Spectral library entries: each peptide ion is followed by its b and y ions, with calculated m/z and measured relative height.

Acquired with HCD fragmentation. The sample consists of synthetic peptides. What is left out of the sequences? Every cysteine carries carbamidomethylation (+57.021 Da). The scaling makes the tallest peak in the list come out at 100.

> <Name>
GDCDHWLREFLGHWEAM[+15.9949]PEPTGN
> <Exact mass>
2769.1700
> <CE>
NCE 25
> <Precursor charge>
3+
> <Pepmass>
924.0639
133.061 9 y1
173.056 8 b2
190.082 9 y2
291.130 7 y3
388.183 100 y4
614.278 22 y6
671.280 2 y12++
715.320 3 b11++
761.313 3 y7
812.360 8 b13++
905.399 10 b14++
969.921 16 b15++
1005.439 34 b16++
1078.957 74 b17++
1192.005 90 b19++
1319.566 3 b22++
1429.632 3 b11
1623.712 3 b13
END

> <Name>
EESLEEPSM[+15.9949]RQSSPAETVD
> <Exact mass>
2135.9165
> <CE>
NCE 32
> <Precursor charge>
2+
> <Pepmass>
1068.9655
233.113 27 y2
259.092 77 b2
334.161 8 y3
346.124 49 b3
459.209 53 b4
463.203 5 y4
588.251 33 b5
631.293 97 y6
710.822 16 y13++
717.294 33 b6
718.325 21 y7
837.867 7 b15++
901.379 9 b8
902.389 8 b16++
1048.414 8 b9
1089.517 16 y10
1332.574 7 b11
1419.606 14 b12
1420.637 100 y13
1506.638 52 b13
1549.680 15 y14
1678.722 6 y15
END

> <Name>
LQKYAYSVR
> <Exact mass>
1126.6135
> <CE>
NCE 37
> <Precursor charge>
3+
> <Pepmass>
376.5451
175.119 88 y1
181.113 1 y3++
242.150 12 b2
262.645 1 y4++
274.187 23 y2
361.219 100 y3
370.245 1 b3
384.208 4 b6++
443.743 1 y7++
477.258 1 b8++
524.283 57 y4
533.308 5 b4
595.320 63 y5
604.345 2 b5
758.383 69 y6
886.478 3 y7
END

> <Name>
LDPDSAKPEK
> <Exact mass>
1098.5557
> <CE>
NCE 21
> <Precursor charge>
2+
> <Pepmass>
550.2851
147.113 1 y1
229.118 8 b2
373.208 2 y3
436.230 100 y8++
441.198 1 b4
493.743 5 y9++
501.303 1 y4
572.340 1 y5
599.267 1 b6
659.372 2 y6
727.362 1 b7
774.399 1 y7
871.452 12 y8
953.457 1 b9
986.479 1 y9
END

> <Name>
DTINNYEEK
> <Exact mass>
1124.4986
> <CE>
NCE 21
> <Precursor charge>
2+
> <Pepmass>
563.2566
147.113 8 y1
217.082 36 b2
276.155 10 y2
330.166 9 b3
398.677 1 y6++
405.198 8 y3
444.209 5 b4
455.219 42 y7++
505.743 6 y8++
558.252 3 b5
568.261 11 y4
682.304 19 y5
721.315 3 b6
796.347 100 y6
850.358 2 b7
909.431 53 y7
979.400 3 b8
END